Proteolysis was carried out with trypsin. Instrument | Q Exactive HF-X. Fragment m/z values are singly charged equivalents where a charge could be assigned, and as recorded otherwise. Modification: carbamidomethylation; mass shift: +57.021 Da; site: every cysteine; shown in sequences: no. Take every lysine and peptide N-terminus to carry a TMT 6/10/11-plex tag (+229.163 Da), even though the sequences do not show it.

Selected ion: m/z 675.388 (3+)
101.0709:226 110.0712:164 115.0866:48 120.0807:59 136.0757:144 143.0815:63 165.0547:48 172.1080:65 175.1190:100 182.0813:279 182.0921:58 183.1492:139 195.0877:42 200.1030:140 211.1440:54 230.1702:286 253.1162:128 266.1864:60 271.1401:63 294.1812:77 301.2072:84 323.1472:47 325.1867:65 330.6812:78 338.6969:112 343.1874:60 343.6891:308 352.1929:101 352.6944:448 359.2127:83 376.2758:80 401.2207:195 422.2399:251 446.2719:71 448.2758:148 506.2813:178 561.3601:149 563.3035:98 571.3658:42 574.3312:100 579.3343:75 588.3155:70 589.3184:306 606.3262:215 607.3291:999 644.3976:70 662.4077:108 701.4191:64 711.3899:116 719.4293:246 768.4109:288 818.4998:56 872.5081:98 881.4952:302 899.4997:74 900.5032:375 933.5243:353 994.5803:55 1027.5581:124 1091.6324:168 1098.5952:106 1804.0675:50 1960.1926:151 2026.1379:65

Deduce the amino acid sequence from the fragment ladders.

The 3+ precursor ion, m/z 675.388, has neutral mass 2023.142 Da.

y ions: C-terminus first, starting mass water plus a proton (19.018):
y1 175.1190: +156.1012 = R
y 446.2719: +271.1529 = a gap (residues unknown)
y 574.3312: +128.0593 = Q
y 711.3899: +137.0587 = H
y 768.4109: +57.0210 = G
y 881.4952: +113.0843 = L/I
y 994.5803: +113.0851 = L/I
y 1091.6324: +97.0521 = P
Between the last y ion and the whole peptide (MH+): 932.52 = a gap (residues unknown)

The b ladder begins at 1.007 (a proton) and is read from the N-terminus:
b1 301.2072: +300.1999 = A with the terminal +229.16
b2 448.2758: +147.0686 = F
b3 561.3601: +113.0843 = L/I
b4 662.4077: +101.0476 = T
b5 719.4293: +57.0216 = G
b6 818.4998: +99.0705 = V
b7 933.5243: +115.0245 = D

Combined: AFLTGVDPLLGHQ{271.1529}R. These steps give only the mass of each gap. L stands for leucine or isoleucine, which have the same mass.

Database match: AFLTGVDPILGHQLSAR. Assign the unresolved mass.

- LSA: calculated 271.153, observed 271.1529
Its calculated mass is 2023.142 Da, and the precursor gives 2023.142.

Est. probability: 0.99
Peak annotations: b7 at 933.52, y8 at 881.50, y7 at 768.41, cleaved tag at 230.17, b5 at 719.43, immonium Q at 101.07, y10 at 1091.63, immonium H at 110.07, b3 at 561.36, b2 at 448.28, y6 at 711.39, b4 at 662.41, y1 at 175.12, y5 at 574.33, b1 at 301.21, y4 at 446.27, b4-H2O at 644.40, b5-H2O at 701.42, immonium F at 120.08, b6 at 818.50, y9 at 994.58, internal GHQ at 323.15